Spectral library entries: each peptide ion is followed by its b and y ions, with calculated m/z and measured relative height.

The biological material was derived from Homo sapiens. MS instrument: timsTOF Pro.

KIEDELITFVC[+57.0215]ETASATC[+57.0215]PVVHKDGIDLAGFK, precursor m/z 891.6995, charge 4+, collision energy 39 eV
351.203 48% <y3>
532.293 84% <y10^2+>
650.351 54% <y6>
674.844 85% <b11^2+>
728.383 56% <b6>
748.417 100% <y14^2+>
789.890 60% <b13^2+>
820.456 40% <y8>
825.408 75% <b14^2+>
828.432 47% <y15^2+>
841.467 76% <b7>
878.956 97% <y16^2+>
914.475 54% <y17^2+>
942.514 12% <b8>
957.991 68% <y18^2+>
993.509 52% <y19^2+>
1044.033 50% <y20^2+>
1063.578 36% <y10>
1089.583 32% <b9>
1108.554 70% <y21^2+>
1188.570 50% <y22^2+>
1188.651 41% <b10>
1635.805 13% <b30^2+>

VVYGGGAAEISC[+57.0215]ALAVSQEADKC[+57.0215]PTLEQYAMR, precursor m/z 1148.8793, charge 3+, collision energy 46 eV
362.207 62% <b3>
377.197 40% <y3>
419.229 18% <b4>
533.272 31% <b6>
540.260 60% <y4>
604.309 95% <b7>
668.318 15% <y5>
675.346 28% <b8>
698.839 93% <y11^2+>
797.361 22% <y6>
804.389 100% <b9>
917.473 34% <b10>
963.938 66% <y16^2+>
1048.991 55% <y18^2+>
1105.533 27% <y19^2+>
1108.546 16% <y9>
1141.051 11% <y20^2+>
1235.573 24% <b13>
1264.583 69% <y22^2+>
1268.576 24% <y10>
1321.125 27% <y23^2+>
1348.657 38% <b14>
1385.646 51% <y24^2+>
1389.160 31% <b27^2+>
1396.671 33% <y11>
1456.683 63% <y26^2+>
1485.194 24% <y27^2+>
1513.704 36% <y28^2+>
1542.215 36% <y29^2+>

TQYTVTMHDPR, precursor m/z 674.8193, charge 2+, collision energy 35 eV
272.172 41% <y2>
494.225 21% <b4>
655.298 5% <y5>
756.346 26% <y6>
855.414 60% <y7>
956.462 100% <y8>
1077.467 43% <b9>
1119.525 5% <y9>

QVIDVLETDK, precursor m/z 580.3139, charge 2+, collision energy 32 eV
363.187 27% <y3>
492.230 81% <y4>
605.314 60% <y5>
704.383 100% <y6>
819.409 57% <y7>
932.494 50% <y8>
1031.562 19% <y9>

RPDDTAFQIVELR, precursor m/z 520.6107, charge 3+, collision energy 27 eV
254.161 44% <b2>
288.203 25% <y2>
402.188 56% <b7^2+>
417.246 46% <y3>
484.215 21% <b4>
516.314 29% <y4>
585.263 27% <b5>
629.398 100% <y5>
656.300 78% <b6>
757.457 48% <y6>
803.368 25% <b7>
904.525 31% <y7>
931.427 17% <b8>
975.562 51% <y8>
1044.511 59% <b9>

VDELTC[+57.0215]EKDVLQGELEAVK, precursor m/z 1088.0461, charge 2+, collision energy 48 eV
344.145 65% <b3>
558.277 76% <b5>
559.345 42% <y5>
718.308 60% <b6>
873.468 77% <y8>
1200.647 78% <y11>
1302.625 9% <b11>
1430.683 100% <b12>

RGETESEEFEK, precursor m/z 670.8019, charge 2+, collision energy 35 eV
276.155 44% <y2>
423.224 40% <y3>
444.220 61% <b4>
552.266 71% <y4>
573.263 57% <b5>
660.295 37% <b6>
681.309 24% <y5>
768.341 27% <y6>
789.337 44% <b7>
897.384 28% <y7>
918.380 100% <b8>
998.431 39% <y8>
1065.448 29% <b9>
1127.474 18% <y9>
1184.495 30% <y10>
1194.491 56% <b10>

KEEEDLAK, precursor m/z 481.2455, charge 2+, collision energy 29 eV
331.234 90% <y3>
516.230 100% <b4>
631.257 95% <b5>
704.346 70% <y6>
744.341 49% <b6>
815.378 73% <b7>
833.389 81% <y7>

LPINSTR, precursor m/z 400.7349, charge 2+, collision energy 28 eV
276.167 27% <y2>
363.199 18% <y3>
477.242 61% <y4>
590.326 100% <y5>
687.378 55% <y6>

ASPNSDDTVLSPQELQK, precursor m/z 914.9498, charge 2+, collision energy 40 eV
457.204 45% <b5>
742.409 100% <y6>
788.306 44% <b8>
829.441 57% <y7>
887.374 33% <b9>
942.525 39% <y8>
1000.458 46% <b10>
1041.594 55% <y9>
1142.642 35% <y10>
1257.668 67% <y11>
1372.695 29% <y12>

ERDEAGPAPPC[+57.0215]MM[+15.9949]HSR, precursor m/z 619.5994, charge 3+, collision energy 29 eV
378.170 80% <b7^2+>
462.215 100% <b9^2+>
516.215 90% <y8^2+>
530.221 73% <b4>
658.279 67% <b6>
786.324 60% <y14^2+>
826.369 75% <b8>
923.422 39% <b9>
934.369 80% <y7>
1031.422 65% <y8>

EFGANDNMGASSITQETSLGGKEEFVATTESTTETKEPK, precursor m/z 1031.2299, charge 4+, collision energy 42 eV
405.177 7% <b4>
467.248 100% <y8^2+>
501.303 61% <y4>
510.764 99% <y9^2+>
519.220 63% <b5>
575.285 48% <y10^2+>
602.351 67% <y5>
634.247 54% <b6>
731.393 64% <y6>
748.290 52% <b7>
879.330 54% <b8>
933.489 35% <y8>
936.352 30% <b9>
963.963 73% <y17^2+>
1007.389 41% <b10>
1020.521 46% <y9>
1056.521 46% <y19^2+>
1141.573 45% <y21^2+>
1149.563 54% <y10>
1185.090 60% <y22^2+>
1227.540 54% <b24^2+>
1250.611 31% <y11>
1294.537 40% <b13>
1300.135 6% <y24^2+>
1351.659 42% <y12>
1364.164 56% <y25^2+>
1422.696 33% <y13>